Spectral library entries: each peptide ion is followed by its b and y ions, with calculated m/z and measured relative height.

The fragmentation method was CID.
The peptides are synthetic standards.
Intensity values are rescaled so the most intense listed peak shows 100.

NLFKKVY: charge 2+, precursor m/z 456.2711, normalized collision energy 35
182.081 32 y1
228.134 23 b2
281.150 11 y2
316.200 1 b5^2
342.708 13 y5^2
365.734 15 b6^2
375.203 27 b3
399.250 21 y6^2
409.245 14 y3
503.298 20 b4
537.340 25 y4
631.393 16 b5
684.408 100 y5
730.461 34 b6
797.492 3 y6

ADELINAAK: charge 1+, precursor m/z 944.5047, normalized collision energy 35
289.187 1 y3
316.114 3 b3
403.230 34 y4
429.198 17 b4
516.314 15 y5
542.282 10 b5
629.398 26 y6
656.325 8 b6
727.362 49 b7
758.441 100 y7
798.399 28 b8
873.468 3 y8

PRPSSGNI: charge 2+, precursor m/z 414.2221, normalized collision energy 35
132.102 7 y1
246.145 5 y2
254.161 76 b2
303.166 3 y3
348.675 100 b7^2
390.198 3 y4
438.246 5 b4
525.278 7 b5
574.283 71 y6
582.299 18 b6
696.342 53 b7
730.384 1 y7

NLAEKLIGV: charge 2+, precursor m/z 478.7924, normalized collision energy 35
175.108 11 y2
228.134 38 b2
288.192 4 y3
299.171 13 b3
401.276 2 y4
420.253 5 b8^2
421.771 69 y8^2
428.214 6 b4
529.371 7 y5
556.309 1 b5
658.413 29 y6
669.393 7 b6
729.451 100 y7
782.477 32 b7
839.499 7 b8
842.535 4 y8